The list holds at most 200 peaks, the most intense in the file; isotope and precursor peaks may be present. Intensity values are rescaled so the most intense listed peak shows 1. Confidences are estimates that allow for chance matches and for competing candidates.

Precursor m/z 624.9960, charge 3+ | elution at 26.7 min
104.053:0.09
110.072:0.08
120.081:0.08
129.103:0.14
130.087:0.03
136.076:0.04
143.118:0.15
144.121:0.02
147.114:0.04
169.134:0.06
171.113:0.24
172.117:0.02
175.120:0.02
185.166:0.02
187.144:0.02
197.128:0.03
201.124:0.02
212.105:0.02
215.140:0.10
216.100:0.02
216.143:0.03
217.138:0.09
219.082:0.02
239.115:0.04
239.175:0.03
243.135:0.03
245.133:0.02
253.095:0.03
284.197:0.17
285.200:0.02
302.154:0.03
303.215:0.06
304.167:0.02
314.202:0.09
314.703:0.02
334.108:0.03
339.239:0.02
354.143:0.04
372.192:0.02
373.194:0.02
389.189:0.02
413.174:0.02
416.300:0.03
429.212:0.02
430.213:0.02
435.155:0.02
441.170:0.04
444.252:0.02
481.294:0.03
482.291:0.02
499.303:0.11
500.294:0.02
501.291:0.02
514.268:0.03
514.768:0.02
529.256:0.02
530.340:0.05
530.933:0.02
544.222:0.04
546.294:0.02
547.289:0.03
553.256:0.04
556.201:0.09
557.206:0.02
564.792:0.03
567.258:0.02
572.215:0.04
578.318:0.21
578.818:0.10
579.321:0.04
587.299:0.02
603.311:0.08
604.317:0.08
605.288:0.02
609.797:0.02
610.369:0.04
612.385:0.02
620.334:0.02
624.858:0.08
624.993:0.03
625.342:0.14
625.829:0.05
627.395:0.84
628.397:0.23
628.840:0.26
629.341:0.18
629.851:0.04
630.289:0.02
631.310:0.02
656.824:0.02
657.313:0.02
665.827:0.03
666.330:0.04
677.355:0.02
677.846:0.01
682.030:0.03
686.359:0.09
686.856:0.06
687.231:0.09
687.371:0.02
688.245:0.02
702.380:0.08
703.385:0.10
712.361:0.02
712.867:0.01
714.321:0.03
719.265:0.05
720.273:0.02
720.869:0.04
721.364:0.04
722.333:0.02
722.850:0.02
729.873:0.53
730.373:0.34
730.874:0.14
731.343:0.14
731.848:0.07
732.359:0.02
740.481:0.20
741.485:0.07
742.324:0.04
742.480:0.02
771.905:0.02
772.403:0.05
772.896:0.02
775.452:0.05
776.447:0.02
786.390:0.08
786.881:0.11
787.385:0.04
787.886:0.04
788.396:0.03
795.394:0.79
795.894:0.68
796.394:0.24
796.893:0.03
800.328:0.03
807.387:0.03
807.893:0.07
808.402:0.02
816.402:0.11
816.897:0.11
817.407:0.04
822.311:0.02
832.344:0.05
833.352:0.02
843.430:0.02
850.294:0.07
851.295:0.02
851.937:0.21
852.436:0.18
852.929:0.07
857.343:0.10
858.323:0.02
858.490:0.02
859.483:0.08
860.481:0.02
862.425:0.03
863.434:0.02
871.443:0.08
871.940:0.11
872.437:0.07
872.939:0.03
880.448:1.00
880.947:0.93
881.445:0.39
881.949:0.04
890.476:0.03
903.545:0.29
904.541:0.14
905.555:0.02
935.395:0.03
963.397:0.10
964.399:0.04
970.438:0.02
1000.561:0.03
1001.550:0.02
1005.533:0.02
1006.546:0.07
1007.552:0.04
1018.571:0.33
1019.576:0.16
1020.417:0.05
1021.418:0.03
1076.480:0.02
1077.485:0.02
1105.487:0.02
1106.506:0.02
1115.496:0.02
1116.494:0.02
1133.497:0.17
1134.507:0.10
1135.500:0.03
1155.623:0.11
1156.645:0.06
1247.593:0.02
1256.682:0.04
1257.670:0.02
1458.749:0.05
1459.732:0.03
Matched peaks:
147.114 → y1 +K
303.215 → y2 +R
416.300 → y3 +I
530.340 → y4 +N
627.395 → y5 +P
314.202 → y5²⁺
740.481 → y6 +L
903.545 → y7 +Y
1018.571 → y8 +D
1155.623 → y9 +H
578.318 → y9²⁺
1256.682 → y10 +T
628.840 → y10²⁺
686.359 → y11²⁺ +D
1458.749 → y12 +S
729.873 → y12²⁺
795.394 → y13²⁺ +M
851.937 → y14²⁺ +I
880.448 → y15²⁺ +G
587.299 → y15³⁺
171.113 → b2 +IG
284.197 → b3 +I
970.438 → b9
1133.497 → b10 +Y
567.258 → b10²⁺
129.103 → y1-H2O
130.087 → y1-NH3
610.369 → y5-NH3
1000.561 → y8-H2O
1001.550 → y8-NH3
620.334 → y10-NH3²⁺
677.355 → y11-H2O²⁺
677.846 → y11-NH3²⁺
720.869 → y12-H2O²⁺
721.364 → y12-NH3²⁺
786.390 → y13-H2O²⁺
786.881 → y13-NH3²⁺
843.430 → y14-NH3²⁺
871.443 → y15-H2O²⁺
871.940 → y15-NH3²⁺
1115.496 → b10-H2O
143.118 → a2
624.993 → p³⁺
212.105 → PN internal
217.138 → IM-CO internal
219.082 → MS internal
239.115 → TH internal
245.133 → IM internal
253.095 → HD internal
302.154 → GIM internal
334.108 → MSD internal
354.143 → DTH internal
389.189 → GIMS internal
435.155 → MSDT internal
104.053 → Imm-M
110.072 → Imm-H
136.076 → Imm-Y
144.121 → a2 iso1
172.117 → b2 iso1
285.200 → b3 iso1
314.703 → y5²⁺ iso1
578.818 → y9²⁺ iso1
579.321 → y9²⁺ iso2
628.397 → y5 iso1
629.341 → y10²⁺ iso1
686.856 → y11²⁺ iso1
730.373 → y12²⁺ iso1
730.874 → y12²⁺ iso2
741.485 → y6 iso1
787.385 → y13-NH3²⁺ iso1
787.886 → y13-NH3²⁺ iso2
795.894 → y13²⁺ iso1
796.394 → y13²⁺ iso2
796.893 → y13²⁺ iso3
852.436 → y14²⁺ iso1
872.437 → y15-NH3²⁺ iso1
872.939 → y15-NH3²⁺ iso2
880.947 → y15²⁺ iso1
881.445 → y15²⁺ iso2
881.949 → y15²⁺ iso3
904.541 → y7 iso1
1019.576 → y8 iso1
1116.494 → b10-H2O iso1
1134.507 → b10 iso1
Top hit: IGIMSDTHDYLPNIRK, 99%
Mass error: +5.2 ppm | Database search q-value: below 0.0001 | Source protein: Phosphoesterase (MMP0393, Q6M078) | Organism: Methanococcus maripaludis | Precursor neutral mass: 1871.966 Da

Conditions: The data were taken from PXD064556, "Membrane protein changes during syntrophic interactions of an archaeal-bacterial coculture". Species in the dataset: Nitratidesulfovibrio vulgaris str. Hildenborough and Methanococcus maripaludis S2. Sample details: treatment: monoculture; material: whole cells; medium: CCMA medium, anaerobic, 37 °C; time: stationary phase. The proteins had been digested by trypsin. Instrument = Orbitrap Exploris 480; fragmentation = HCD.